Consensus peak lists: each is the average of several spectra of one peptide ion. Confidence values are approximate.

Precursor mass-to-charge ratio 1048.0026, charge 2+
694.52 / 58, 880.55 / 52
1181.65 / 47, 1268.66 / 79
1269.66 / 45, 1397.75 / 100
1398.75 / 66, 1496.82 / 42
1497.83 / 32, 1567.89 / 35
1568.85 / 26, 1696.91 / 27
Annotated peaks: 1397.75 (y12) | 1268.66 (y11) | 1398.75 (y12+i) | 694.52 (y6) | 880.55 (y8) | 1181.65 (y10) | 1269.66 (y11+i) | 1496.82 (y13) | 1567.89 (y14) | 1497.83 (y13+i) | 1696.91 (y15) | 1568.85 (y14+i)
Shortlist:
* ELGVEAVESWDADLVSYGR - 0.90
Formula: C92H139N23O33
Monoisotopic mass: 2093.9906 Da
Share of listed intensity explained: 100%

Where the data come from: Taxon: Zea mays. How were the ions fragmented? By HCD. Fragment m/z values are accurate only to about 0.5.